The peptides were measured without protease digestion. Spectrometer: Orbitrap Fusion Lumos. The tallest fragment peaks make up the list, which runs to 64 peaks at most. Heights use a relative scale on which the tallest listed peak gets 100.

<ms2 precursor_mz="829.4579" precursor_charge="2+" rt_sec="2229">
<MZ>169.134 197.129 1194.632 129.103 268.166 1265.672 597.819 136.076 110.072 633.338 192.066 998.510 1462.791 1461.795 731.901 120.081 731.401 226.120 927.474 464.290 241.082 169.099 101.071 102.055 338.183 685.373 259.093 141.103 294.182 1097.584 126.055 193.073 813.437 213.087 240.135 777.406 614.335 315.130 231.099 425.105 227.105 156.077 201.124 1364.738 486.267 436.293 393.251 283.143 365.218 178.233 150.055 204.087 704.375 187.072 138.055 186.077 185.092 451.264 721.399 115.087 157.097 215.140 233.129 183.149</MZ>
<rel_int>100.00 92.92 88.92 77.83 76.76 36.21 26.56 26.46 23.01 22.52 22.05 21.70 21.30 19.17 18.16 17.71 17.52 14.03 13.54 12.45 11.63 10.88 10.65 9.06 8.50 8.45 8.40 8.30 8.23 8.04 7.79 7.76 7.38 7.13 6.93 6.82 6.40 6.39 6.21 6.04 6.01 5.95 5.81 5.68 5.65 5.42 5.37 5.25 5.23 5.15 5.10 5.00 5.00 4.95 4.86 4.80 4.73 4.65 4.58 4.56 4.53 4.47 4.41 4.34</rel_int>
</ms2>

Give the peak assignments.
y2 +RY at 338.183, y3 +I at 451.264, y4 +Y at 614.335, y5 +A at 685.373, y6 +Q at 813.437, y7 +N at 927.474, y8 +A at 998.510, y9 +V at 1097.584, y10 +P at 1194.632, y10++ at 597.819, y11 +A at 1265.672, y11++ at 633.338, y12 +V at 1364.738, y13 +P at 1461.795, y13++ at 731.401, b2 +PV at 197.129, b3 +P at 294.182, b4 +V at 393.251, b5 +A at 464.290, a2 at 169.134, a5 at 436.293, int(AP-CO) at 141.103, int(AP) at 169.099, int(PVA) at 268.166, int(PVAP) at 365.218, Q immonium at 101.071, Y immonium at 136.076, y13++ isotope at 731.901, y13 isotope at 1462.791

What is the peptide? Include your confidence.
1. PVPVAPVANQAYIRY [firm]